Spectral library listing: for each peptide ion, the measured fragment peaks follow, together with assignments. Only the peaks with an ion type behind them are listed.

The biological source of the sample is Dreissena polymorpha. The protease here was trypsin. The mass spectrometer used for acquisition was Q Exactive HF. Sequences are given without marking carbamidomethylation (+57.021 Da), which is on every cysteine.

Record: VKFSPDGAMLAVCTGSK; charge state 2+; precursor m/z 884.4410
129.102,100.0% (y1-H2O+)
228.171,10.4% (b2+)
234.144,8.4% (y2+)
392.215,10.6% (y4+)
552.247,15.1% (y5+)
651.311,8.9% (y6+)
722.348,25.6% (y7+)
1094.527,9.9% (y11+)
1306.602,46.0% (y13+)
1393.619,12.0% (y14+)
Estimated probability: 99%